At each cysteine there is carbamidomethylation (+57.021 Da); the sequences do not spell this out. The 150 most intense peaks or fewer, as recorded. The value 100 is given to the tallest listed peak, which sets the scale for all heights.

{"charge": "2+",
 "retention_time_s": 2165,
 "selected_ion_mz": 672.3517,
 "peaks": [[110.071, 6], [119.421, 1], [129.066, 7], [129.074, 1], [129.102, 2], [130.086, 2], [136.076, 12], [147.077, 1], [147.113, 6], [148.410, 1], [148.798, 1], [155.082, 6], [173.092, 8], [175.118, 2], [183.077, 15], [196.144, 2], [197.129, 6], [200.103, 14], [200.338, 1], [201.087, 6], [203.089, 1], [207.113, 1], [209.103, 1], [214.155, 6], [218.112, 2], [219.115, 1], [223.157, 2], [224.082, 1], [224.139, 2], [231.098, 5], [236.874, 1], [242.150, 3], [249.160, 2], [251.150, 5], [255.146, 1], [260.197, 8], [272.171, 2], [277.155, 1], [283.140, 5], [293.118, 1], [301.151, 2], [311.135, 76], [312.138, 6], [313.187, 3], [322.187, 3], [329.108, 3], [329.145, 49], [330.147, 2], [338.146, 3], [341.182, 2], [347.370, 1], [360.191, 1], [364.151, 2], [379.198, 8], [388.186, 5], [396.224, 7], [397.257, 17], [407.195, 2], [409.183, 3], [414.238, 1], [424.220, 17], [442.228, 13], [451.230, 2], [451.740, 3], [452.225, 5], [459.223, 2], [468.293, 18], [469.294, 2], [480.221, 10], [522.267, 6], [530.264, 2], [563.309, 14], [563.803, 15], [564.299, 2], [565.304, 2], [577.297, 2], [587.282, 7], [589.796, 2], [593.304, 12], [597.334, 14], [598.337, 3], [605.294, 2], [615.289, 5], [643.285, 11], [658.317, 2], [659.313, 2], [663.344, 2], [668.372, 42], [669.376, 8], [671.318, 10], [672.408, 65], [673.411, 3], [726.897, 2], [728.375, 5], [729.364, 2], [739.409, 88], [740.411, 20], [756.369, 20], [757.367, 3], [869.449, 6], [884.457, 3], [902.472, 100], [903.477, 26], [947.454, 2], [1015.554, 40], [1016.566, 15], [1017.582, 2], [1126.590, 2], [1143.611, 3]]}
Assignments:
y1 147.113
y2 260.197
y3 397.257
y4 468.293
y5 597.334
y6 668.372
y7 739.409
y8 902.472
y8^2 451.740
y9 1015.554
y10 1143.611
b2 201.087
b3 329.145
b4 442.228
b5 605.294
b9 947.454
y1-H2O 129.102
y1-NH3 130.086
y10-NH3 1126.590
y10-NH3^2 563.803
b2-H2O 183.077
b3-H2O 311.135
b4-H2O 424.220
b5-H2O 587.282
b6-H2O 658.317
a2 173.092
a3 301.151
a4 414.238
a5 577.297
precursor-H2O^2 663.344
internal AQ 200.103
internal AH 209.103
internal QL-CO 214.155
internal HL-CO 223.157
internal QL 242.150
internal LY-CO 249.160
internal HL 251.150
internal LY 277.155
internal AQL 313.187
internal AHL 322.187
internal Q[Deamidated]AH 338.146
internal AQ[Deamidated]AH 409.183
internal Q[Deamidated]AHL 451.230
immonium H 110.071
immonium Y 136.076
b3-H2O 13C 312.138
b3 13C 330.147
y4 13C 469.294
y5 13C 598.337
y6 13C 669.376
y7 13C 740.411
y8 13C 903.477
y9 13C 1016.566
What it could be:
1. EAQLYAAQ[Deamidated]AHLK, probability 99%
Elemental formula: C60H94N16O19 | Precursor error: +0.5 ppm | Cleavages seen: 10 of 11

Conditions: The biological material was derived from Homo sapiens. Cleavage enzyme: trypsin. The fragmentation method was HCD.